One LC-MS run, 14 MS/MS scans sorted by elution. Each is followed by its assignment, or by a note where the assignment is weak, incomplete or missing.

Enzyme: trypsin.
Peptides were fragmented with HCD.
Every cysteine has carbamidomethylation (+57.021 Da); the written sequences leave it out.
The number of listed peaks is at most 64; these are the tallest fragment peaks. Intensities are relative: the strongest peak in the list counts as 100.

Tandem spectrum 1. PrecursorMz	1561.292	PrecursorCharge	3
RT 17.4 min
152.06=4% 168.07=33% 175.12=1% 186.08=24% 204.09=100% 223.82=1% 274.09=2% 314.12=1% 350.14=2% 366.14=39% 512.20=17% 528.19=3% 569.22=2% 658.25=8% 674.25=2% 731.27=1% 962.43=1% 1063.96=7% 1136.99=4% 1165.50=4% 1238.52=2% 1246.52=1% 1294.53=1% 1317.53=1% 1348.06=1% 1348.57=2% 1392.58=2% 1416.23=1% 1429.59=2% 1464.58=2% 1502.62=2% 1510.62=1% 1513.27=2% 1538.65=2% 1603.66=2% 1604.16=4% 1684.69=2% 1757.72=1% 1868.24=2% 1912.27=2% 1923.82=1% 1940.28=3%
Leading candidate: unknown

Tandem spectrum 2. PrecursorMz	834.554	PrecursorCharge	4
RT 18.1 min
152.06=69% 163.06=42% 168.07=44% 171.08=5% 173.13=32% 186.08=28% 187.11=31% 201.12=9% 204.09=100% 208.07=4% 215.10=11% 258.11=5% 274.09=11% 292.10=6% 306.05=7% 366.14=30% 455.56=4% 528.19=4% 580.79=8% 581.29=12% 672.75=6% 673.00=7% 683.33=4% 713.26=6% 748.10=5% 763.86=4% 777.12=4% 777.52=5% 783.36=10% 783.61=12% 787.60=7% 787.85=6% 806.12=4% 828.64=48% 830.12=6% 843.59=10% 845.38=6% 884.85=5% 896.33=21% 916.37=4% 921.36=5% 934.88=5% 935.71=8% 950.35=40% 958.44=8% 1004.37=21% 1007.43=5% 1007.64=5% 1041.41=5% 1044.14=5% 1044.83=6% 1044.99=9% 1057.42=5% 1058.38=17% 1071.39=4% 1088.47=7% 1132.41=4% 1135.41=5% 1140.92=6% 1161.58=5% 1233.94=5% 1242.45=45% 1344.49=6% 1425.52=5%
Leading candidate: none found

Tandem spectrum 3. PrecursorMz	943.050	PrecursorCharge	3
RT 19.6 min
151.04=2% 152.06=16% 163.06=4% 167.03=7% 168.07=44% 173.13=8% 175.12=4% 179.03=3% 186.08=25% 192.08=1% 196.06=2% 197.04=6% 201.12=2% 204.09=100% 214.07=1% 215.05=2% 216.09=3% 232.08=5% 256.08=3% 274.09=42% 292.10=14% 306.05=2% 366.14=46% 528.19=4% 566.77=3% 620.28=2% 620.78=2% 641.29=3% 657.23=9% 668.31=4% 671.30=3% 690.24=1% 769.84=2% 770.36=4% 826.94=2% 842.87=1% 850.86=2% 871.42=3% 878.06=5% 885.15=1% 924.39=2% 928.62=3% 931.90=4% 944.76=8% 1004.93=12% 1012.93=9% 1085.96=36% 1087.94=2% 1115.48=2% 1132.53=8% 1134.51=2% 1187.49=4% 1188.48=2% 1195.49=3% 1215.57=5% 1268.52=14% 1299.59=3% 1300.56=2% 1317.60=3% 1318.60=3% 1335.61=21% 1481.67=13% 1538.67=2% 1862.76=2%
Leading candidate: N(+1694.60)FTVACQHR
ID confidence: 90%
Molecular formula: C112H179N21O61S
Peaks accounted for: 168.07: HexNAc-2H2O oxonium, 173.13: internal-TV-CO, 175.12: y1, 186.08: HexNAc-H2O oxonium, 201.12: internal-TV, 204.09: HexNAc oxonium, 274.09: NeuAc-H2O oxonium, 292.10: NeuAc oxonium, 366.14: HexHexNAc oxonium, 528.19: Hex2HexNAc oxonium, 566.77: Y0(2+), 657.23: HexHexNAcNeuAc oxonium, 668.31: Y1(2+), 671.30: y5, 769.84: Y2(2+), 770.36: y6, 842.87: Y2+Fuc(2+), 850.86: Y3(2+), 871.42: y7, 931.90: Y4(2+), 1012.93: Y5(2+), 1132.53: Y0, 1335.61: Y1, 1481.67: Y1+Fuc, 1538.67: Y2

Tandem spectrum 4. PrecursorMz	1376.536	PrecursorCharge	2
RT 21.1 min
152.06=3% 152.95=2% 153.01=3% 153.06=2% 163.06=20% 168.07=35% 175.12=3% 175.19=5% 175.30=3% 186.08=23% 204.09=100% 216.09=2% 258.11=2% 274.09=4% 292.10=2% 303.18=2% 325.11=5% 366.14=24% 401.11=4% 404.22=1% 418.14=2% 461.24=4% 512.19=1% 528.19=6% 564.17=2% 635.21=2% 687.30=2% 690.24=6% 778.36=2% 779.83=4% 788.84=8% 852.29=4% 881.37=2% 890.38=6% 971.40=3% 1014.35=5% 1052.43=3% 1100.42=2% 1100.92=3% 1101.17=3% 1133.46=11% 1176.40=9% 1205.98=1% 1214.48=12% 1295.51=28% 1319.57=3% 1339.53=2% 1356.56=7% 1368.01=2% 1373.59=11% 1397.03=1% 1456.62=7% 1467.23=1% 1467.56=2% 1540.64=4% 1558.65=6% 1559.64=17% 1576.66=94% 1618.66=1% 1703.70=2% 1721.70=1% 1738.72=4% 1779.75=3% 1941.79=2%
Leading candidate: QECYAFNGTQR, glycosylated (about 1378 Da of glycan, composition uncertain)
ID confidence: 90%
Peaks accounted for: 168.07: HexNAc-2H2O oxonium, 175.12: y1, 186.08: HexNAc-H2O oxonium, 204.09: HexNAc oxonium, 258.11: b2, 303.18: y2, 366.14: HexHexNAc oxonium, 401.11: b3-NH3, 404.22: y3, 418.14: b3, 461.24: y4, 528.19: Hex2HexNAc oxonium, 564.17: b4-NH3, 635.21: b5-NH3, 687.30: Y0(2+), 788.84: Y1(2+), 890.38: Y2(2+), 971.40: Y3(2+), 1052.43: Y4(2+), 1133.46: Y5(2+), 1373.59: Y0, 1576.66: Y1, 1779.75: Y2, 1941.79: Y3

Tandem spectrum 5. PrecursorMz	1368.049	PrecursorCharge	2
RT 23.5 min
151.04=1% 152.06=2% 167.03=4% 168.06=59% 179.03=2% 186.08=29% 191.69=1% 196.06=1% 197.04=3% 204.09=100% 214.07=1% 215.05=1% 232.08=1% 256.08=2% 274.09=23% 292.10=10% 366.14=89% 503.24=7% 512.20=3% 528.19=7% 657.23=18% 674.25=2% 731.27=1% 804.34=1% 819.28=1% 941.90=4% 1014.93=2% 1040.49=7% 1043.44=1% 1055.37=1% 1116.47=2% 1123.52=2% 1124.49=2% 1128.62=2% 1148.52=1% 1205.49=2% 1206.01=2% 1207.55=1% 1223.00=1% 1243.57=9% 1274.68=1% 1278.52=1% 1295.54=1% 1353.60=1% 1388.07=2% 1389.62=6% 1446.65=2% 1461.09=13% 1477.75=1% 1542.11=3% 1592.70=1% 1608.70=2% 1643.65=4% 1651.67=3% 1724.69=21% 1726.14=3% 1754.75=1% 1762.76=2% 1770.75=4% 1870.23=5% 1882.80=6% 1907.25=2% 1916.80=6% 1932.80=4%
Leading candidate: unassigned

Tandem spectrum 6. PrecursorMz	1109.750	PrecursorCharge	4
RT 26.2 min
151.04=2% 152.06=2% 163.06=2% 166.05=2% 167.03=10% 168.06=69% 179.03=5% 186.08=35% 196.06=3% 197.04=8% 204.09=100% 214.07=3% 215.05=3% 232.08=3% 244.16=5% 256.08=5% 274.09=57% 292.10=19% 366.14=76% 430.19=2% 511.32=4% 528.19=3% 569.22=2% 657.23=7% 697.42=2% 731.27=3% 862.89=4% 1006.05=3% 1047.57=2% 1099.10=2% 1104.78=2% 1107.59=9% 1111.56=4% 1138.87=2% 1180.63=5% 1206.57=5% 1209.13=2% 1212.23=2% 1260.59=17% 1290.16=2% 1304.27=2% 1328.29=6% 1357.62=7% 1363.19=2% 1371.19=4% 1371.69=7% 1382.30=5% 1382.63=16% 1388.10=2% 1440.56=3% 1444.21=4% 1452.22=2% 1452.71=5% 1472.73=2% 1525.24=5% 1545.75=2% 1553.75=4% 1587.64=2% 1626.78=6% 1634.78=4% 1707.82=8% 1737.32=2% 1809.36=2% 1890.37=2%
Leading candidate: no confident match

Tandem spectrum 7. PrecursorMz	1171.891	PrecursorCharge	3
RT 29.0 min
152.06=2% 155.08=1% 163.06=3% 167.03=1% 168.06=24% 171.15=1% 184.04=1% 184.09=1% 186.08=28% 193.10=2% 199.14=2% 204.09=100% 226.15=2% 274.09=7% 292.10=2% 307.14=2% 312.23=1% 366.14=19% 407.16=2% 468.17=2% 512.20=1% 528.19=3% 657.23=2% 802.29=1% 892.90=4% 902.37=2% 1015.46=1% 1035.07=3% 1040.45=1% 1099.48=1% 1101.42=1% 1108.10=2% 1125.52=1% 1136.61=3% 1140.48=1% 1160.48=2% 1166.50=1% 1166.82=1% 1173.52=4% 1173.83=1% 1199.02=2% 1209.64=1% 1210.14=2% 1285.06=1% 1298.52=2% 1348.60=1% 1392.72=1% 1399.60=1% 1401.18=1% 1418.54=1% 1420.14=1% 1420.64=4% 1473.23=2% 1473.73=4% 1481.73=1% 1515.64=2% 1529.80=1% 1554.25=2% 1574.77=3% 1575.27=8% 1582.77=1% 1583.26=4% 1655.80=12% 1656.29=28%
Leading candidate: none found

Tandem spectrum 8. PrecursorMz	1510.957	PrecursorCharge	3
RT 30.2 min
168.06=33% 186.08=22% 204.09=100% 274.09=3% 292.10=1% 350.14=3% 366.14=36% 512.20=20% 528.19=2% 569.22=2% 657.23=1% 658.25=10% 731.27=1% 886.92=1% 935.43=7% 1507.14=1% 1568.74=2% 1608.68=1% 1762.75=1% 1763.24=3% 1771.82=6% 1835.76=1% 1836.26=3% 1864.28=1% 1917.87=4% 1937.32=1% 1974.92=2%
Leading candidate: not identified

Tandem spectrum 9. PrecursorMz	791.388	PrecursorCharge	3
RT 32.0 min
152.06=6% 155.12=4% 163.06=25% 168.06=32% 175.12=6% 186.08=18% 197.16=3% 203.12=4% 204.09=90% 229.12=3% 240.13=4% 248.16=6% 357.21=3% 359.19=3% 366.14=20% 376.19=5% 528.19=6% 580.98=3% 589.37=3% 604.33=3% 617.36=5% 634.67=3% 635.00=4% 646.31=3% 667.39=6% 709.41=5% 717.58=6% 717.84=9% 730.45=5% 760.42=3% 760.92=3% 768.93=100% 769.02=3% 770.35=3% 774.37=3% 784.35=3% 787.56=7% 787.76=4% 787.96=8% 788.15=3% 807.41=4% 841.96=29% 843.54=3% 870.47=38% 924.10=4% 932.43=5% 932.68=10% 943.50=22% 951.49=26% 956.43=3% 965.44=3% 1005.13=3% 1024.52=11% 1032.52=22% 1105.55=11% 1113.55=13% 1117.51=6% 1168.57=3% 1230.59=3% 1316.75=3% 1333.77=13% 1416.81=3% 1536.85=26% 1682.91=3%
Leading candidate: KLDFIILN(+1038.38)ETK
ID confidence: 90%
Molecular formula: C102H170N16O47
Peaks accounted for: 168.06: HexNAc-2H2O oxonium, 186.08: HexNAc-H2O oxonium, 204.09: HexNAc oxonium, 229.12: internal-LD, 248.16: y2, 357.21: b3, 359.19: y3-H2O, 366.14: HexHexNAc oxonium, 376.19: internal-LDF, 528.19: Hex2HexNAc oxonium, 589.37: a5, 604.33: y5, 617.36: b5, 634.67: Y3(3+), 635.00: Y3(3+) isotope, 667.39: Y0(2+), 730.45: b6, 768.93: Y1(2+), 841.96: Y1+Fuc(2+), 843.54: b7, 870.47: Y2(2+), 943.50: Y2+Fuc(2+), 951.49: Y3(2+), 1032.52: Y4(2+), 1113.55: Y5(2+), 1333.77: Y0, 1536.85: Y1, 1682.91: Y1+Fuc

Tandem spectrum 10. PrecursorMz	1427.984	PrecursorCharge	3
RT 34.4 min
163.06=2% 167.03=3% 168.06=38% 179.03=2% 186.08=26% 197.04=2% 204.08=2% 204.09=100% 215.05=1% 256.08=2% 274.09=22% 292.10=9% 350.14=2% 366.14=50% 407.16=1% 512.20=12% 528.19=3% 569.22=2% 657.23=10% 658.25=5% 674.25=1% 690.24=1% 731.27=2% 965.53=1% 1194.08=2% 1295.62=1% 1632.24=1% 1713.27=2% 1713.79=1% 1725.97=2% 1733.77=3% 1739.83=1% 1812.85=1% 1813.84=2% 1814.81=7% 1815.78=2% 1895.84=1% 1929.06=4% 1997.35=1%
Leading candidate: unknown

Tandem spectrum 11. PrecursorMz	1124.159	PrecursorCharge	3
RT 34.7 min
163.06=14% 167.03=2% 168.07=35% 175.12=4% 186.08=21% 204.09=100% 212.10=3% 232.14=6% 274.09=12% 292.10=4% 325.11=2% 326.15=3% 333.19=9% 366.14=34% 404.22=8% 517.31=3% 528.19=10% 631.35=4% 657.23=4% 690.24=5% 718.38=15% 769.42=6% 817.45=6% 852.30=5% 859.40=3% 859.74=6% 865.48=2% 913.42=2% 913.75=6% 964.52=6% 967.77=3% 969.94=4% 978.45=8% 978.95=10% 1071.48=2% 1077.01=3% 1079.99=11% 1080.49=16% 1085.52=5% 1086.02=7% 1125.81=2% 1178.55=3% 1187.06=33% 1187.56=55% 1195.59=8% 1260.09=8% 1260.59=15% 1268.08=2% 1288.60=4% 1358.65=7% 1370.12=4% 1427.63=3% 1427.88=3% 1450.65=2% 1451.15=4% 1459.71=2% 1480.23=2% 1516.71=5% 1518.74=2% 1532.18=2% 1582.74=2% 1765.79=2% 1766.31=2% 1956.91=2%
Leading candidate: ITPNNNGTYACFVSNLATGR with an N-glycan of about 1200 Da, composition not settled
ID confidence: 90%
Peaks accounted for: 168.07: HexNAc-2H2O oxonium, 175.12: y1, 186.08: HexNAc-H2O oxonium, 204.09: HexNAc oxonium, 212.10: internal-PN, 232.14: y2, 326.15: internal-PNN, 333.19: y3, 366.14: HexHexNAc oxonium, 404.22: y4, 517.31: y5, 528.19: Hex2HexNAc oxonium, 631.35: y6, 718.38: y7, 817.45: y8, 859.40: Y2(3+), 859.74: Y2(3+) isotope, 913.42: Y3(3+), 913.75: Y3(3+) isotope, 964.52: y9, 969.94: y18-NH3(2+), 978.45: y18(2+), 978.95: y18(2+) isotope, 1085.52: Y0(2+), 1086.02: Y0(2+) isotope, 1178.55: y11-NH3, 1187.06: Y1(2+), 1187.56: Y1(2+) isotope, 1195.59: y11, 1260.09: Y1+Fuc(2+), 1260.59: Y1+Fuc(2+) isotope, 1288.60: Y2(2+), 1358.65: y12, 1450.65: Y4(2+), 1451.15: Y4(2+) isotope, 1459.71: y13, 1516.71: y14

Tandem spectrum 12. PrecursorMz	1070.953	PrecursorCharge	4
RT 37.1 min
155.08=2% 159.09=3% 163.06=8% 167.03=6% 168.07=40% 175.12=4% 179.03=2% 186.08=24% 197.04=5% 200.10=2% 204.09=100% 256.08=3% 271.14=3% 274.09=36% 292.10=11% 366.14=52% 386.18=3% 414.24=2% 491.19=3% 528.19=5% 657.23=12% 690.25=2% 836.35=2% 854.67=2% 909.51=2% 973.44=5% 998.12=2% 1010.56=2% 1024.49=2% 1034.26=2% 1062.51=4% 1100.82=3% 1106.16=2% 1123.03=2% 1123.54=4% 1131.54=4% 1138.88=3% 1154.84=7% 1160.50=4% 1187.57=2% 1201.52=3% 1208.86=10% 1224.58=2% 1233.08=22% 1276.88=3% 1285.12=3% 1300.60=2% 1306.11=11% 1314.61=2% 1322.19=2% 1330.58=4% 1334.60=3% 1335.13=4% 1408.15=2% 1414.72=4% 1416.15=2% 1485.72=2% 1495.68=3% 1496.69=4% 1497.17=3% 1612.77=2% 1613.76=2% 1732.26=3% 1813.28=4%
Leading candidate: TN(+2018.71)STFVQALVEHVKEECDR
ID confidence: 90%
Molecular formula: C172H278N32O91S
Peaks accounted for: 168.07: HexNAc-2H2O oxonium, 175.12: y1, 186.08: HexNAc-H2O oxonium, 200.10: internal-QA, 204.09: HexNAc oxonium, 274.09: NeuAc-H2O oxonium, 292.10: NeuAc oxonium, 366.14: HexHexNAc oxonium, 528.19: Hex2HexNAc oxonium, 657.23: HexHexNAcNeuAc oxonium, 690.25: y5-H2O, 836.35: y6, 998.12: Y4(3+), 1131.54: Y0(2+), 1201.52: y9, 1233.08: Y1(2+), 1300.60: y10, 1306.11: Y1+Fuc(2+), 1334.60: Y2(2+), 1496.69: Y4(2+), 1612.77: y13, 1613.76: y13 isotope

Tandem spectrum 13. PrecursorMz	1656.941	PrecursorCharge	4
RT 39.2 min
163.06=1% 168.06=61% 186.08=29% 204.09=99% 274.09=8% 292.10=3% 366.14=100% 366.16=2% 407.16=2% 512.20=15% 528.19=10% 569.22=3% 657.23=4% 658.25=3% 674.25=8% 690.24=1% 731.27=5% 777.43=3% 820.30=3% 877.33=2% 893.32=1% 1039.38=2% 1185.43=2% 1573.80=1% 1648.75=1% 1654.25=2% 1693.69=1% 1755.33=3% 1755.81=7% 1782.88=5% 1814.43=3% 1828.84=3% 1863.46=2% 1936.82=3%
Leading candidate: no peptide assigned

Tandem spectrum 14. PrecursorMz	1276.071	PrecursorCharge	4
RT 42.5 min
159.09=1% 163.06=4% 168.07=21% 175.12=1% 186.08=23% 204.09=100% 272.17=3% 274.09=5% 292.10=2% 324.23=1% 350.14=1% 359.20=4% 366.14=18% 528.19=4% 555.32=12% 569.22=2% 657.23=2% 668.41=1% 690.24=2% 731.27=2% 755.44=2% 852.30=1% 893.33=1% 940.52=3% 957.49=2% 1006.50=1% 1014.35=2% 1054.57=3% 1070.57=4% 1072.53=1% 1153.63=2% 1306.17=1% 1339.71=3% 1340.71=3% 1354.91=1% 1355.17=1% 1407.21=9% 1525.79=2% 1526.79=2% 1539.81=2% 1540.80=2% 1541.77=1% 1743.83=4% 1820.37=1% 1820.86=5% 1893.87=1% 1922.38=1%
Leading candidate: not identified